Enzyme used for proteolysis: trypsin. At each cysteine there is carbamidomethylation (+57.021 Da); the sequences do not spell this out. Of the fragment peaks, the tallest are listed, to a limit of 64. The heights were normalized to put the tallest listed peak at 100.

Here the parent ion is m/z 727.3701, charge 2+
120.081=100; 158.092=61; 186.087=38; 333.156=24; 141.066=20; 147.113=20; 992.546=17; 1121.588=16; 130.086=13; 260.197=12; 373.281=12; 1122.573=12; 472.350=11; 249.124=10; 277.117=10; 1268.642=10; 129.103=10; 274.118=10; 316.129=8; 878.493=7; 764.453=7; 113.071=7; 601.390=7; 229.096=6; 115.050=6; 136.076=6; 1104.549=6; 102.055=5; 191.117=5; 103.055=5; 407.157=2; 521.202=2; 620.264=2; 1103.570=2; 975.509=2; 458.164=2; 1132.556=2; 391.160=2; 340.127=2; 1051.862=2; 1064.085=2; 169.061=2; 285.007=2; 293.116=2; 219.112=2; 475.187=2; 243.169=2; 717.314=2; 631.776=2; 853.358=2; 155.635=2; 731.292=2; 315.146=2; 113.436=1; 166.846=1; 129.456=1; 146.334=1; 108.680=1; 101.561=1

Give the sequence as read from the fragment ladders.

Charge 2+ and m/z 727.3701 put the neutral mass of the precursor at 1452.726 Da.

y fragments, read from the C-terminus, starting with one water and one proton (19.018):
y1 147.113: +128.095 = K
y2 260.197: +113.084 = L/I
y3 373.281: +113.084 = L/I
y4 472.350: +99.069 = V
y5 601.390: +129.040 = E
y6 764.453: +163.063 = Y
y7 878.493: +114.040 = N
y8 992.546: +114.053 = N
y9 1121.588: +129.042 = E
y10 1268.642: +147.054 = F
What remains between the final y ion and the whole peptide (MH+)? 185.09 = possibly A + N, or G + Q

Reading from the N-terminal end, the b series starts at a proton (1.007):
b2 186.087: +185.080 = possibly A + N, or G + Q
b3 333.156: +147.069 = F
b 853.358: +520.202 = an unread stretch

That gives (185.080 Da)FENNYEVLLK; these steps do not settle the rest. Leu and Ile weigh the same, so both are written L.

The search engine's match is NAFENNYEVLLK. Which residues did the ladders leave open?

185.080 Da is NA, whose residues add up to 185.080.
Calculated mass 1452.725 Da; observed 1452.726 Da.

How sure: 99%
Annotated peaks: 120.081 = Imm-F; 158.092 = a2+; 186.087 = b2+; 333.156 = b3+; 147.113 = y1+; 992.546 = y8+; 1121.588 = y9+; 130.086 = y1-NH3+; 260.197 = y2+; 373.281 = y3+; 472.350 = y4+; 249.124 = internal FE-CO; 277.117 = internal FE; 1268.642 = y10+; 129.103 = y1-H2O+; 316.129 = b3-NH3+; 878.493 = y7+; 764.453 = y6+; 601.390 = y5+; 229.096 = internal NN; 136.076 = Imm-Y; 1104.549 = y9-NH3+; 102.055 = Imm-E; 191.117 = internal AF-CO; 407.157 = internal NYE; 521.202 = internal ENNY; 1103.570 = y9-H2O+; 975.509 = y8-NH3+; 391.160 = internal FEN; 169.061 = b2-NH3+; 293.116 = internal YE; 219.112 = internal AF; 243.169 = y2-NH3+; 853.358 = b7+; 315.146 = b3-H2O+